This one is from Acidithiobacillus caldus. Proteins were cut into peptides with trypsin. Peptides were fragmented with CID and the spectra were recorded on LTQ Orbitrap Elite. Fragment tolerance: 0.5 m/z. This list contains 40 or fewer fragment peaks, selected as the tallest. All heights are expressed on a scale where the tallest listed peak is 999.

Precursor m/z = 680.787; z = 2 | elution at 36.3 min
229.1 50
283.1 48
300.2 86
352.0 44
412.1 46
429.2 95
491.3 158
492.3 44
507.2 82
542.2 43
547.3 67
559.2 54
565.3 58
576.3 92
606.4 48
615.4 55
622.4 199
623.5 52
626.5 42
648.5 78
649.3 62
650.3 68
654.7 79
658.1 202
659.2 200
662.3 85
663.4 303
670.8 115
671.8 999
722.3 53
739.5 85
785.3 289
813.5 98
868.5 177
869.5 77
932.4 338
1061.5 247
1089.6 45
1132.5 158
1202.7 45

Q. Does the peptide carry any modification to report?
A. No reportable modification.

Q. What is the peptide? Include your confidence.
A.
1. NNAEFYDSMNR, 0.99

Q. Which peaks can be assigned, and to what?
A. {"671.8": "precursor-18(2+)", "932.4": "y_7", "785.3": "y_6", "1061.5": "y_8", "622.4": "y_5", "1132.5": "y_9", "429.2": "b_4", "576.3": "b_5", "300.2": "b_3", "739.5": "b_6", "507.2": "y_4", "559.2": "b_5-17", "722.3": "b_6-17", "623.5": "y_5 iso1", "229.1": "b_2", "283.1": "b_3-17", "412.1": "b_4-17"}

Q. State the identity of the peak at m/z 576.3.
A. You are looking at b_5 at m/z 576.3, which corresponds to the first 5 residues (NNAEF), charge 1+.

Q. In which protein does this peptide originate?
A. Transcription termination factor Rho (rho, A0A1E7YK92), residues 408 to 418.

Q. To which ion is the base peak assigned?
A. What appears at m/z 671.8 is precursor-18(2+), namely the whole peptide after loss of water.